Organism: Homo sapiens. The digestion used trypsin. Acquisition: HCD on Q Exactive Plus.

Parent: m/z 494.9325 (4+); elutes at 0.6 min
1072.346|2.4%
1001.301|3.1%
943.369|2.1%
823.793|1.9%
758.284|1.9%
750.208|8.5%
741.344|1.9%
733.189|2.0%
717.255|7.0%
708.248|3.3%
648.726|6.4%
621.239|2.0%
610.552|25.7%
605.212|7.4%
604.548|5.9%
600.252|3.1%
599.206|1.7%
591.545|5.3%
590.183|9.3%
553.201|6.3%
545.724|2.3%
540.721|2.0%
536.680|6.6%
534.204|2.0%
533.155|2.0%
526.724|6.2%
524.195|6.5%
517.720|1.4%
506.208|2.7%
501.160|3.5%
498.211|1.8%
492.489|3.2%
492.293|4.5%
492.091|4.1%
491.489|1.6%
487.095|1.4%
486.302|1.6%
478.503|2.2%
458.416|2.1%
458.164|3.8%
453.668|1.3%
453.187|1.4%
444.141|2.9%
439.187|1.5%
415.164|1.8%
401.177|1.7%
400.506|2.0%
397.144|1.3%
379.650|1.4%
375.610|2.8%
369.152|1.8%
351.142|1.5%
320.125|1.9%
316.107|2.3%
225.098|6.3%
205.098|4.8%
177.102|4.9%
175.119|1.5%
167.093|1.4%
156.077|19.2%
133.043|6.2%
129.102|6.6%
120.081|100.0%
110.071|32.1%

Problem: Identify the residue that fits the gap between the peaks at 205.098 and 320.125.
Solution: The step is 115.027; aspartate (D) has residue mass 115.027 and matches it.

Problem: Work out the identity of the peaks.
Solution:
y1: 156.077
y2: 316.107
y4: 533.155
y5: 590.183
y6: 750.208
y6++: 375.610
y7++: 444.141
y9: 1001.301
y9++: 501.160
y10: 1072.346
y10++: 536.680
y11++: 605.212
y12++: 648.726
y13++: 717.255
y13+++: 478.503
y14+++: 524.195
y15+++: 553.201
y16+++: 591.545
y17+++: 610.552
y17++++: 458.164
b2: 205.098
b3: 320.125
b8++: 453.187
b11++: 545.724
y13-H2O++: 708.248
a2: 177.102
int SH: 225.098
int GDSH: 397.144
Imm-H: 110.071
Imm-F: 120.081
Imm-C(cam): 133.043
y17++++ M+1: 458.416

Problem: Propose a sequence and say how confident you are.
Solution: FGDSHHSHAGGHC(+57.02)GGC(+57.02)C(+57.02)H
Match confidence: 0.99